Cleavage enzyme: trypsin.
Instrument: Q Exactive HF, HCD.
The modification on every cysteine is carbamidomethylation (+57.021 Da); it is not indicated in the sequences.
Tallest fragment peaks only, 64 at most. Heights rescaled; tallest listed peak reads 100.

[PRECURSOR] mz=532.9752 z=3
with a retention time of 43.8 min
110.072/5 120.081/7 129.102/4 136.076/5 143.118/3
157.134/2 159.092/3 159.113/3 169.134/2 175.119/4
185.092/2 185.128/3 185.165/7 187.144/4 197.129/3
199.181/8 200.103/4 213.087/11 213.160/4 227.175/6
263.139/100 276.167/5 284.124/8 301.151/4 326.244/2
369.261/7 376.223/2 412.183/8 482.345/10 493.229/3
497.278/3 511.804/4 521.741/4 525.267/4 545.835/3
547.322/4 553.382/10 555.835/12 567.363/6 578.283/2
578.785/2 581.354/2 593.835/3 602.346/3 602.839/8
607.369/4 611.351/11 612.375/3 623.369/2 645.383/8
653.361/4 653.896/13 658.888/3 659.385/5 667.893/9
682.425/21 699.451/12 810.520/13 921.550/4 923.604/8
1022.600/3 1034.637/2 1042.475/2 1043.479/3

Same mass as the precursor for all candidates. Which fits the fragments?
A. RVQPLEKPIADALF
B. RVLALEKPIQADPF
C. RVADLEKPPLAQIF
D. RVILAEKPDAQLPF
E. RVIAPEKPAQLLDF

The answer is RVILAEKPDAQLPF, option D.

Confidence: 0.99
Fragment annotation:
263.139	y2
682.425	b6
810.520	b7
611.351	b11(2+)
213.087	int(PD)
482.345	b4
553.382	b5
667.893	b12(2+)
412.183	int(PDAQ)
199.181	int(IL-CO)
602.839	b11-NH3(2+)
284.124	int(PDA)
185.165	int(VI-CO)
120.081	b2-NH3(2+)
369.261	b3
227.175	int(IL)
659.385	b12-NH3(2+)
213.160	int(VI)
511.804	b9(2+)
200.103	int(AQ)
547.322	b10(2+)
525.267	int(PDAQL)
1022.600	b9
658.888	b12-H2O(2+)
602.346	b11-H2O(2+)
185.128	int(LA)
376.223	y3
157.134	int(LA-CO)
326.244	int(VIL)
185.092	int(PD-CO)